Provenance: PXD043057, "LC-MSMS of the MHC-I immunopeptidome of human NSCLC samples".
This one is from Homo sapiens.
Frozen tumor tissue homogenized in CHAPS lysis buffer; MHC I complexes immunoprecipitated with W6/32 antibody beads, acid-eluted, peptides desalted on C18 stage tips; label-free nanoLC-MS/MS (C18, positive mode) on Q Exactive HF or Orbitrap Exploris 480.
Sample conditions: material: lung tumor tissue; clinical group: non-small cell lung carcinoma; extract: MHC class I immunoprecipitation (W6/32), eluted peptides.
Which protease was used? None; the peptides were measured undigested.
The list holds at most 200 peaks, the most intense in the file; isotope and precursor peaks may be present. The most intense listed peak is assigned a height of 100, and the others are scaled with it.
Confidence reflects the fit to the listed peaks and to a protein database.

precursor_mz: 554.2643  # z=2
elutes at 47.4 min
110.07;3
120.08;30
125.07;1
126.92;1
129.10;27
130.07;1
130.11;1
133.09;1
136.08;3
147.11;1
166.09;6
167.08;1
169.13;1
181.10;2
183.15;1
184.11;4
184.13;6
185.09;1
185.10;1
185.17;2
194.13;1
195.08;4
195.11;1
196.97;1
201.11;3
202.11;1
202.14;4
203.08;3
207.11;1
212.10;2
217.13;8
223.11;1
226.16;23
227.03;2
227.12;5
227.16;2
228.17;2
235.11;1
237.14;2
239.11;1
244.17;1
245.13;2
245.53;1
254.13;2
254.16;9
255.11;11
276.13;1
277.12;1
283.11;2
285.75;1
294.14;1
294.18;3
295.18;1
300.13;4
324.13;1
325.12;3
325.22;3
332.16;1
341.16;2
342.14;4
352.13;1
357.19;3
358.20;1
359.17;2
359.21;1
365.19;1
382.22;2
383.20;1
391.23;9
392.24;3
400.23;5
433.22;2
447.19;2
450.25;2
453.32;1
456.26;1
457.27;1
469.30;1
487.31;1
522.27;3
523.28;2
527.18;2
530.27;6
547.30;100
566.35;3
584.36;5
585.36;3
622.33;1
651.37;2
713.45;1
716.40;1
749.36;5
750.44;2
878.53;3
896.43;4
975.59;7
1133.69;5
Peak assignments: 120.08 imm(F), 166.09 y1+, 184.11 a2+, 195.08 b2-NH3+, 207.11 int FS-CO, 212.10 b2+, 217.13 int PF-CO, 235.11 int FS, 245.13 int PF, 254.16 int PR, 276.13 y2-H2O+, 277.12 y2-NH3+, 294.14 y2+, 332.16 int PFS, 341.16 b3-H2O+, 342.14 b3-NH3+, 359.17 b3+, 382.22 int PRQ, 433.22 y3-NH3+, 447.19 int PFSD, 450.25 y3+, 530.27 y4-NH3+, 547.30 y4+, 749.36 y6+, 896.43 y7+
Rank 1: NPFSDPRQF
P(correct): 0.99
PTMs: none | Molecular formula: C50H70N14O15 | Theoretical neutral mass: 1106.5145 Da | Precursor mass error: -0.4 ppm | Bond coverage: 6 of 8 | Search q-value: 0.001 | From protein: Runt-related transcription factor 3 (RUNX3, Q13761) | Species: Homo sapiens | Precursor neutral mass: 1106.514 Da